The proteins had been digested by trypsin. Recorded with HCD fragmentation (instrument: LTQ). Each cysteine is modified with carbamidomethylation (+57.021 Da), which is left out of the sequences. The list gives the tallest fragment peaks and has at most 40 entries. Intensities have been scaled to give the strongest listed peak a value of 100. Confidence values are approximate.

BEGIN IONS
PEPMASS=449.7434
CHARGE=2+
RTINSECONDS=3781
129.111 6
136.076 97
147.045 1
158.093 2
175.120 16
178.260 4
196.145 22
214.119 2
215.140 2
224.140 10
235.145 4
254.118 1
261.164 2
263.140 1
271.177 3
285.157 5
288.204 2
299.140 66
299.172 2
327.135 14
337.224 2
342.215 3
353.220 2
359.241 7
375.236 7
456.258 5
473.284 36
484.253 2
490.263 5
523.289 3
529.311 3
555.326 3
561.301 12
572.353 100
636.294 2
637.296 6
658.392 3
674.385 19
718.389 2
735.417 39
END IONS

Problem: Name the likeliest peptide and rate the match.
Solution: YYVNAIR
Conf.: 0.99

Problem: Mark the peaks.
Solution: imm Y 136.076, y1-17 158.093, y1 175.120, int(VN) 214.119, int(YV-28) 235.145, int(YV) 263.140, y2-17 271.177, int(VNA) 285.157, y2 288.204, a2 299.140, int(NAI) 299.172, b2 327.135, y3-17 342.215, y3 359.241, y4-17 456.258, y4 473.284, y5-17 555.326, y5 572.353, y6-17 718.389, y6 735.417

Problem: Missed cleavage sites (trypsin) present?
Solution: No.

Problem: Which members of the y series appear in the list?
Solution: y1, y2, y3, y4, y5 and y6.

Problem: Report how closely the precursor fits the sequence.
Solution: By calculation the m/z is 449.7427, which means an error of +1.6 ppm.